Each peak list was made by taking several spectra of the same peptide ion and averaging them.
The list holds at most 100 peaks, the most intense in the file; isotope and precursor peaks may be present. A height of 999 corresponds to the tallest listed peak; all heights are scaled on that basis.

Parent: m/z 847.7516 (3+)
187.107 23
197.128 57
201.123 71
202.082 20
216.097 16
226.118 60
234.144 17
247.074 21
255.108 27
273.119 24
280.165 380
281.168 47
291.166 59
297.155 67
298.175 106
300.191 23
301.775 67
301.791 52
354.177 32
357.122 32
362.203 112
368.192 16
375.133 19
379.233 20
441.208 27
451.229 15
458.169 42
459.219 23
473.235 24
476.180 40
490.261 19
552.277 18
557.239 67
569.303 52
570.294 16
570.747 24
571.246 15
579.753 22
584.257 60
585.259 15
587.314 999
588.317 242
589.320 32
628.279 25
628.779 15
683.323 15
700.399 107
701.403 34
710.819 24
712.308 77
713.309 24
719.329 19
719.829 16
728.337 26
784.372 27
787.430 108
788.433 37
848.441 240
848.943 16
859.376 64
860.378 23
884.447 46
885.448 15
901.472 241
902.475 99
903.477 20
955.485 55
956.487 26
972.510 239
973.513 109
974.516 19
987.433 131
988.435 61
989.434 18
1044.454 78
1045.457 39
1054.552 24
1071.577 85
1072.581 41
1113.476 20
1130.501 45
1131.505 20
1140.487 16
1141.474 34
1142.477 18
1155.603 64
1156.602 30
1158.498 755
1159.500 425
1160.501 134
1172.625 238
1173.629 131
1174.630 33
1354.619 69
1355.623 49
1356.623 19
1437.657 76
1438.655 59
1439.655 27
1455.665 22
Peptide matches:
* (ac)-MSQTVHFQGN(deam)PVTVANSIPQAGSK	strong
Monoisotopic mass: 2540.2329 Da; Explained intensity: 56%; Protein: Thiol peroxidase (tpx, P0A862); Protein's organism: Escherichia coli; Order not fixed by the main ion series: M1-V12, S23-K24
Marked peaks:
mz,ion
197.128,internal-PV
201.123,internal-TV
202.082,internal-NS
216.097,internal-SQ
226.118,internal-PQ
234.144,y2+
255.108,internal-ANS-H2O
273.119,internal-ANS
280.165,internal-PVT-H2O
281.168,internal-PVT-H2O iso1
291.166,y3+
297.155,internal-PQA
298.175,internal-PVT
300.191,internal-VTV
354.177,internal-PQAG
362.203,y4+
441.208,internal-PQAGS
473.235,y5-NH3+
490.261,y5+
569.303,y6-H2O+
587.314,y6+
588.317,y6+ iso1
589.320,y6+ iso2
700.399,y7+
701.403,y7+ iso1
787.430,y8+
788.433,y8+ iso1
884.447,y9-NH3+
885.448,y9-NH3+ iso1
901.472,y9+
902.475,y9+ iso1
903.477,y9+ iso2
955.485,y10-NH3+
956.487,y10-NH3+ iso1
972.510,y10+
973.513,y10+ iso1
974.516,y10+ iso2
1054.552,y11-NH3+
1071.577,y11+
1072.581,y11+ iso1
1155.603,y12-NH3+
1156.602,y12-NH3+ iso1
1172.625,y12+
1173.629,y12+ iso1
1174.630,y12+ iso2

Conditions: The sample was taken from Escherichia coli. Method used for fragmentation: HCD.